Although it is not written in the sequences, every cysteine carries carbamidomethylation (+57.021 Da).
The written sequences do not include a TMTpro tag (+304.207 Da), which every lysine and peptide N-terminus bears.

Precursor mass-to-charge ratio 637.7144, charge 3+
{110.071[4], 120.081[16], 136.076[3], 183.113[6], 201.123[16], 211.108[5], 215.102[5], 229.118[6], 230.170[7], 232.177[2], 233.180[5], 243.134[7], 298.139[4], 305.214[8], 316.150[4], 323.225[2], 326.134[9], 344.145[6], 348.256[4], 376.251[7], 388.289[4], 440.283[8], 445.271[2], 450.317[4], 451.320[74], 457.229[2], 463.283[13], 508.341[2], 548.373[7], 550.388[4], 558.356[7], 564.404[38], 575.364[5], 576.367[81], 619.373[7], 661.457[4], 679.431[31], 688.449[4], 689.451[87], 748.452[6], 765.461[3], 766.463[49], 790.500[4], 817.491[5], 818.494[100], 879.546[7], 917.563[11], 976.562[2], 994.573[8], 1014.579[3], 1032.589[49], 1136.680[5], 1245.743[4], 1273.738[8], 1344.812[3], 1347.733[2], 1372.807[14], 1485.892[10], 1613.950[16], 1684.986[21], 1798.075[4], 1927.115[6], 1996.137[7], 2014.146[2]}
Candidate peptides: {"ASLIEVDLSDLK": "99%"}
Calculated mass: 1910.1221 Da
Mass error: -0.4 ppm
Backbone bonds with an ion: 11 of 11
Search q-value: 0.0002
Precursor neutral mass: 1910.121 Da
Identified fragments:
internal SL-H2O 183.113
internal SL 201.123
internal EV-H2O 211.108
internal VD 215.102
internal EV 229.118
internal IE 243.134
internal DLS-H2O 298.139
whole tag 305.214
internal DLS 316.150
internal EVD-H2O 326.134
internal EVD 344.145
a1 348.256
b1 376.251
b2-H2O 445.271
y1 451.320
internal IEVD 457.229
b2 463.283
a3 548.373
b3-H2O 558.356
y2 564.404
b3 576.367
a4 661.457
y3 679.431
b4 689.451
y4-H2O 748.452
y4 766.463
a5 790.500
b5 818.494
y5 879.546
b6 917.563
y6-H2O 976.562
y6 994.573
b7-H2O 1014.579
b7 1032.589
b10 1347.733

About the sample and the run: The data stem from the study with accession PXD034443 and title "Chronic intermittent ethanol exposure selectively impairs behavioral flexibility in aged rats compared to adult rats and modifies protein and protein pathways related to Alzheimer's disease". Biological source: Rattus norvegicus. Conditions of this sample: material: hippocampus; time: aged (70 weeks old at start); tmt mix: ethanol gavage and water gavage rats; fraction: 17. The peptides come from proteins digested with trypsin. Spectrometer: Q Exactive HF.